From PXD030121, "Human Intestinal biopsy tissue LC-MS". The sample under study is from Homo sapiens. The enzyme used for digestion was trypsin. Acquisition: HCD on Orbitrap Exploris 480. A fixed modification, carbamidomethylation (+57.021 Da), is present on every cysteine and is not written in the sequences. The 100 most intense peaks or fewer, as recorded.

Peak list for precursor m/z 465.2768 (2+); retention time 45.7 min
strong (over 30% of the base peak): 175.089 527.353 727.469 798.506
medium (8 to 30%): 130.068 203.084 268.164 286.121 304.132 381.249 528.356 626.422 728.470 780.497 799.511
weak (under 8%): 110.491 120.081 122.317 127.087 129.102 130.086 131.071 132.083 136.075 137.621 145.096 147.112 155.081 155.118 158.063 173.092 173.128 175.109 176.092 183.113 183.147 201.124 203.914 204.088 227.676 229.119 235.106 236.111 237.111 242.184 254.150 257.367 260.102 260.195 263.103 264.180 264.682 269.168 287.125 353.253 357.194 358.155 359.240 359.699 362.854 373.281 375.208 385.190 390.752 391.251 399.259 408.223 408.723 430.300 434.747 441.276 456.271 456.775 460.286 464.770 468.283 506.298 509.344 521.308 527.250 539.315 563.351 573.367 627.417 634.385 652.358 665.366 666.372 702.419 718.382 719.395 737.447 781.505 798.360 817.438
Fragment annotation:
y1 147.112
y2 260.195
y3 373.281
y4 430.300
y5 527.353
y5++ 264.180
y6 626.422
y7 727.469
y8 798.506
b2 203.084
b3 304.132
y1-H2O 129.102
y1-NH3 130.086
y2-H2O 242.184
y8-H2O 780.497
y8-H2O++ 390.752
b3-H2O 286.121
b4-H2O 385.190
a2 175.089
precursor-H2O++ 456.271
PG-CO internal 127.087
AT-CO internal 145.096
PG internal 155.081
AT internal 173.092
TV-CO internal 173.128
TV-H2O internal 183.113
TV internal 201.124
VPG internal 254.150
PGL internal 268.164
PGLL internal 381.249
a2 iso1 176.092
b2 iso1 204.088
y5++ iso1 264.682
PGL internal iso1 269.168
b3-H2O iso1 287.125
y8-H2O++ iso1 391.251
precursor-H2O++ iso1 456.775
y5 iso1 528.356
y7 iso1 728.470
y8-H2O iso1 781.505
y8 iso1 799.511
Potential peptides:
1. MATVPGLLK 0.99
Formula: C42H76N10O11S
Precursor mass error: -2.7 ppm
Explained intensity: 76%
Backbone bonds with an ion: 8 of 8
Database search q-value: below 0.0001
Protein: Myeloid-associated differentiation marker (MYADM, Q96S97)
Location: 169-177
Taxon: Homo sapiens
Precursor neutral mass: 928.539 Da
Cleavage: one end was not made by the enzyme